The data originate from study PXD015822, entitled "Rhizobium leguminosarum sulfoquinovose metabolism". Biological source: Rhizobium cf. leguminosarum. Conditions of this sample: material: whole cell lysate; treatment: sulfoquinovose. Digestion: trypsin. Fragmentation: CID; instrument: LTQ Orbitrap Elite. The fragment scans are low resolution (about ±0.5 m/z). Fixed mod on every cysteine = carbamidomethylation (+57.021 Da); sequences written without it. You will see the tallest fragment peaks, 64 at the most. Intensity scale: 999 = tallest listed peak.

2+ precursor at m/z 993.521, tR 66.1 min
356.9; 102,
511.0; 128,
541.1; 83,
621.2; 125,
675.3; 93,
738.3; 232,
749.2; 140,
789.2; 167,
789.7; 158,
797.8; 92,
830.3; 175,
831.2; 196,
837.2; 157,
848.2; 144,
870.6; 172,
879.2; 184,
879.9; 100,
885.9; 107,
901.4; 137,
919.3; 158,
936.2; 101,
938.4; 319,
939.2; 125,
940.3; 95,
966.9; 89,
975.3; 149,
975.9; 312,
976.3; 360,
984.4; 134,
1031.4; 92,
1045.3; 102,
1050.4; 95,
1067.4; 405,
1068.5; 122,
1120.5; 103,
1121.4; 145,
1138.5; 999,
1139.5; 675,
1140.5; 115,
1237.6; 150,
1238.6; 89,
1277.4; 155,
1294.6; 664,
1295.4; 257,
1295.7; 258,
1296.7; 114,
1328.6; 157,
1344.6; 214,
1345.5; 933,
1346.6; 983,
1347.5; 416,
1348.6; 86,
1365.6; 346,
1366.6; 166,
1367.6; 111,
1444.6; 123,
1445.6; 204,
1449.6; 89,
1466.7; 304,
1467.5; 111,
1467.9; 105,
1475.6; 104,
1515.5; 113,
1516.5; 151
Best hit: DLYQTAGVAETVNLNHIK (high, 99%)
PTMs: none
Molecular formula: C87H140N24O29
Calculated monoisotopic mass: 1985.0218 Da
Share of listed intensity explained: 50%
Precursor neutral mass: 1985.027 Da
What each peak is:
511.0 y(4)
621.2 b(5)
738.3 y(6)
749.2 b(7)
797.8 y(15)++
830.3 b(8)-H2O
831.2 b(8)-NH3
837.2 y(7)
848.2 b(8)
879.2 y(16)++
901.4 b(9)-H2O
919.3 b(9)
938.4 y(8)
939.2 y(8) isotope
984.4 precursor-H2O++
1067.4 y(9)
1068.5 y(9) isotope
1121.4 a(11) or y(10)-NH3
1138.5 y(10)
1139.5 y(10) isotope
1237.6 y(11)
1238.6 y(11) isotope
1294.6 y(12)
1344.6 b(13)-H2O
1365.6 y(13)
1366.6 y(13) isotope
1466.7 y(14)
1467.5 y(14) isotope
1475.6 b(14)